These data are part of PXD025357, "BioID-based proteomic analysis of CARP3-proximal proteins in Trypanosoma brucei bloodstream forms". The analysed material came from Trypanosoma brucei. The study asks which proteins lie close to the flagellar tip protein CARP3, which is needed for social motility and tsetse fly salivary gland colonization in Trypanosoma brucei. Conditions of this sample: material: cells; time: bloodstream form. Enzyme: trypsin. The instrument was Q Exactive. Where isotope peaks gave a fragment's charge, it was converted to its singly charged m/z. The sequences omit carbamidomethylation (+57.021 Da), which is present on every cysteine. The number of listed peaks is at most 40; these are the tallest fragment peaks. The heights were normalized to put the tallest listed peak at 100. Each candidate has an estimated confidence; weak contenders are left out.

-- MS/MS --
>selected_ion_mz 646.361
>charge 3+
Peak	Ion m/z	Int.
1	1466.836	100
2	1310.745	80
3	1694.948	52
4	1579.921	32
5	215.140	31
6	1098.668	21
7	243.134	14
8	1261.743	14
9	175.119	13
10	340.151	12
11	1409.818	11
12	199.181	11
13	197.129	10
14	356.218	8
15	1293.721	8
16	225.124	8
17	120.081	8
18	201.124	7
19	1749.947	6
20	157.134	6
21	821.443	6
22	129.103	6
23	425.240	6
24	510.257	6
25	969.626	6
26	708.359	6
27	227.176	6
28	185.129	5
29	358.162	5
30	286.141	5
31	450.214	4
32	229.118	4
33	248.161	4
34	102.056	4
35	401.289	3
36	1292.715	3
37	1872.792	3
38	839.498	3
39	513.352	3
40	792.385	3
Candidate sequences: {"EIDIGVPDEIGRLEILR": 0.99}
Mods: none | Molecular formula: C85H145N23O28 | Calculated monoisotopic mass: 1936.0629 Da | Intensity explained: 84% | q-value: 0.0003 | From protein: Valosin-containing protein homolog (Tb10.70.1190, Q38B27) | Order not shown by the fragments: E1-I2, P7-D8, I10-E14
Marked peaks:
a1 102.056
y1 175.119
VP internal 197.129
IL-28 internal 199.181
ID-28 internal 201.124
a2 215.140
b2-18 225.124
IL internal 227.176
ID internal 229.118
b2 243.134
DIG internal 286.141
b3-18 340.151
LEI internal 356.218
b3 358.162
y3 401.289
b5-18 510.257
y8 969.626
y9 1098.668
y11-17 1293.721
y11 1310.745
y12 1409.818
y13 1466.836
y14 1579.921
y15 1694.948